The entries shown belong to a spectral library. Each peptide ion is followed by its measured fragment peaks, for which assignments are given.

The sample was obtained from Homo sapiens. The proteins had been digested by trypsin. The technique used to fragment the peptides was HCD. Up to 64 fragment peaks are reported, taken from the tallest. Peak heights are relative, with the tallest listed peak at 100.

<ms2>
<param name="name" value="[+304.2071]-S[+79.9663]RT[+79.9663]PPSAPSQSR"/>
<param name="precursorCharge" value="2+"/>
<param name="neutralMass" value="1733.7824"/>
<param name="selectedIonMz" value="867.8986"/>
<ms2>
<p moz="138.055" intensity="1"/>
<p moz="158.092" intensity="2" label="y1-NH3"/>
<p moz="175.119" intensity="6" label="y1"/>
<p moz="202.118" intensity="1"/>
<p moz="212.150" intensity="1"/>
<p moz="227.842" intensity="4"/>
<p moz="230.170" intensity="1"/>
<p moz="248.194" intensity="2"/>
<p moz="262.151" intensity="1" label="y2"/>
<p moz="295.140" intensity="1" label="int(PSQ-H2O)"/>
<p moz="305.214" intensity="1" label="whole tag"/>
<p moz="313.151" intensity="2" label="int(PSQ)"/>
<p moz="353.182" intensity="2" label="int(PPSA)"/>
<p moz="374.235" intensity="2"/>
<p moz="488.314" intensity="2"/>
<p moz="514.261" intensity="2"/>
<p moz="530.336" intensity="3" label="b2-H3PO4"/>
<p moz="548.347" intensity="1"/>
<p moz="557.267" intensity="3" label="y5-NH3"/>
<p moz="574.293" intensity="5" label="y5"/>
<p moz="596.346" intensity="3"/>
<p moz="603.388" intensity="2"/>
<p moz="613.373" intensity="36"/>
<p moz="631.383" intensity="8"/>
<p moz="645.329" intensity="3" label="y6"/>
<p moz="685.430" intensity="1"/>
<p moz="711.349" intensity="6" label="b3-H3PO4"/>
<p moz="732.362" intensity="1" label="y7"/>
<p moz="739.905" intensity="1"/>
<p moz="747.907" intensity="2"/>
<p moz="748.910" intensity="4"/>
<p moz="754.915" intensity="2"/>
<p moz="755.922" intensity="3"/>
<p moz="756.912" intensity="2"/>
<p moz="760.915" intensity="9"/>
<p moz="761.407" intensity="14"/>
<p moz="769.382" intensity="1"/>
<p moz="769.920" intensity="100"/>
<p moz="778.925" intensity="68"/>
<p moz="787.931" intensity="3"/>
<p moz="809.903" intensity="6"/>
<p moz="818.908" intensity="61" label="p-H3PO4²⁺"/>
<p moz="827.914" intensity="5"/>
<p moz="829.414" intensity="3" label="y8"/>
<p moz="846.734" intensity="1"/>
<p moz="908.456" intensity="8" label="y9-H2O"/>
<p moz="909.441" intensity="5" label="y9-NH3"/>
<p moz="926.466" intensity="57" label="y9"/>
<p moz="937.551" intensity="1"/>
<p moz="955.562" intensity="1"/>
<p moz="983.557" intensity="1"/>
<p moz="1009.503" intensity="3" label="y10-H3PO4"/>
<p moz="1027.514" intensity="1"/>
<p moz="1361.669" intensity="2"/>
<p moz="1364.689" intensity="1"/>
<p moz="1365.678" intensity="1"/>
<p moz="1367.682" intensity="2"/>
<p moz="1378.694" intensity="1"/>
<p moz="1382.721" intensity="2"/>
<p moz="1405.690" intensity="2"/>
<p moz="1407.695" intensity="3"/>
<p moz="1410.705" intensity="2"/>
<p moz="1411.705" intensity="2"/>
<p moz="1413.713" intensity="2"/>
</ms2>
</ms2>
Estimated probability: 0.99

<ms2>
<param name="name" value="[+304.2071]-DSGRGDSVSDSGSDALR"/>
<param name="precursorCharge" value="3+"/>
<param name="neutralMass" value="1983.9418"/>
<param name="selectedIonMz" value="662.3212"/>
<ms2>
<p moz="122.071" intensity="26"/>
<p moz="150.066" intensity="34"/>
<p moz="155.081" intensity="6"/>
<p moz="158.092" intensity="18" label="y1-NH3"/>
<p moz="175.119" intensity="52" label="y1"/>
<p moz="221.139" intensity="22"/>
<p moz="227.103" intensity="7"/>
<p moz="227.839" intensity="10"/>
<p moz="230.170" intensity="6"/>
<p moz="249.134" intensity="23"/>
<p moz="266.114" intensity="6"/>
<p moz="305.215" intensity="8" label="whole tag"/>
<p moz="329.193" intensity="28"/>
<p moz="359.240" intensity="30" label="y3"/>
<p moz="377.193" intensity="16"/>
<p moz="420.240" intensity="9" label="b1"/>
<p moz="446.725" intensity="15" label="b6²⁺"/>
<p moz="451.319" intensity="27"/>
<p moz="461.315" intensity="6"/>
<p moz="507.292" intensity="7"/>
<p moz="522.356" intensity="7"/>
<p moz="543.322" intensity="14"/>
<p moz="549.327" intensity="10"/>
<p moz="555.327" intensity="9"/>
<p moz="555.819" intensity="21"/>
<p moz="564.333" intensity="100"/>
<p moz="573.338" intensity="63"/>
<p moz="592.312" intensity="7"/>
<p moz="604.317" intensity="6"/>
<p moz="604.815" intensity="12"/>
<p moz="613.321" intensity="73"/>
<p moz="617.368" intensity="6"/>
<p moz="618.319" intensity="6" label="y6"/>
<p moz="619.408" intensity="54"/>
<p moz="622.327" intensity="13"/>
<p moz="640.360" intensity="38"/>
<p moz="640.805" intensity="12" label="b10²⁺"/>
<p moz="660.309" intensity="6"/>
<p moz="705.350" intensity="31" label="y7"/>
<p moz="783.359" intensity="30" label="y16²⁺"/>
<p moz="799.471" intensity="8"/>
<p moz="804.855" intensity="6" label="b14-H2O²⁺"/>
<p moz="813.860" intensity="21" label="b14²⁺"/>
<p moz="817.484" intensity="7"/>
<p moz="820.379" intensity="6" label="y8"/>
<p moz="846.507" intensity="12"/>
<p moz="849.882" intensity="6"/>
<p moz="861.368" intensity="8"/>
<p moz="897.449" intensity="9"/>
<p moz="902.525" intensity="10"/>
<p moz="903.529" intensity="22"/>
<p moz="904.398" intensity="7"/>
<p moz="905.912" intensity="6" label="b16²⁺"/>
<p moz="907.410" intensity="18" label="y9"/>
<p moz="911.910" intensity="9"/>
<p moz="912.910" intensity="21"/>
<p moz="914.915" intensity="17"/>
<p moz="915.416" intensity="28"/>
<p moz="1006.477" intensity="6" label="y10"/>
<p moz="1013.568" intensity="6"/>
<p moz="1014.563" intensity="7"/>
<p moz="1070.517" intensity="5"/>
<p moz="1093.508" intensity="14" label="y11"/>
<p moz="1265.555" intensity="6" label="y13"/>
</ms2>
</ms2>
Estimated probability: 0.99